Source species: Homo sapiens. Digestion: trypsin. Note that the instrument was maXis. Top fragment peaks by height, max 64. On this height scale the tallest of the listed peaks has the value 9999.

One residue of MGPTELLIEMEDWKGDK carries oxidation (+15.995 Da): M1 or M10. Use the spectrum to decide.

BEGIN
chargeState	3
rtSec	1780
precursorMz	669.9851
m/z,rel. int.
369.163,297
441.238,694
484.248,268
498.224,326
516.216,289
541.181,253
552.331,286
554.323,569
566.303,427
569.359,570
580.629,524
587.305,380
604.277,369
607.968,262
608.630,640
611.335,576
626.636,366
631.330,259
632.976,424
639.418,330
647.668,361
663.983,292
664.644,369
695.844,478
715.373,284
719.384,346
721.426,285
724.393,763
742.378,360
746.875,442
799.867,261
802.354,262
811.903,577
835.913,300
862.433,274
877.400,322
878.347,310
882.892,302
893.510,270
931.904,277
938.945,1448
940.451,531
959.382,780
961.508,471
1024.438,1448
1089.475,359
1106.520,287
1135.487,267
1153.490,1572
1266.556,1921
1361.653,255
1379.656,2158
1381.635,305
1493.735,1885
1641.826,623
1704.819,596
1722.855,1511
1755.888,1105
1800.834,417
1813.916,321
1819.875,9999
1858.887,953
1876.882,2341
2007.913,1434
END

M10 fits y11 at 1379.656, y15 at 1819.875 and y16 at 1876.882; the alternative, M1, fails to. The modified site is M10, giving MGPTELLIEM(+15.99)EDWKGDK.

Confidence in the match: very high
What each peak is:
1819.875  y15
1876.882  y16
1379.656  y11
1266.556  y10
1153.490  y9
1722.855  y14
938.945  y16²⁺
1024.438  y8
1858.887  y16-H2O
1704.819  y14-H2O
746.875  y12²⁺
742.378  b7
1089.475  y9-CH4SO
877.400  y7
369.163  b4-H2O
663.983  parent-H2O³⁺
516.216  b5
1135.487  y9-H2O
1361.653  y11-H2O